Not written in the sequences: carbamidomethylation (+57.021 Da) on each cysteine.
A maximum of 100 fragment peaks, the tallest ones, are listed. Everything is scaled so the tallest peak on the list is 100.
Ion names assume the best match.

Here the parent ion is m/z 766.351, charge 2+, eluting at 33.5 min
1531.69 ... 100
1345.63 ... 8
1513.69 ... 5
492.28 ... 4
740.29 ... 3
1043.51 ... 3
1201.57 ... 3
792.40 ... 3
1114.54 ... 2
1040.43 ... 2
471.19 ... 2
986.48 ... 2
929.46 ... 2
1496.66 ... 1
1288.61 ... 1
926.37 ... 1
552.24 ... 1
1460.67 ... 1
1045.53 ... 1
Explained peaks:
- y4, 492.28
- y6 +WN, 792.40
- y7 +H, 929.46
- y8 +G, 986.48
- y9 +G, 1043.51
- y10 +A, 1114.54
- y11 +S, 1201.57
- y12 +S, 1288.61
- y13 +G, 1345.63
- y14 +D, 1460.67
- b9, 740.29
- b10 +W, 926.37
- b11 +N, 1040.43
- b6-H2O, 471.19
- p, 1531.69
Candidates:
- ADGSSAGGHWNPTFK, 0.99
Backbone bonds with an ion: 11 of 14
Precursor neutral mass: 1530.687 Da

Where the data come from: The sample originates from Flavobacterium johnsoniae. Sample details: medium: CYE medium. Enzyme: trypsin. Spectrometer: timsTOF Pro.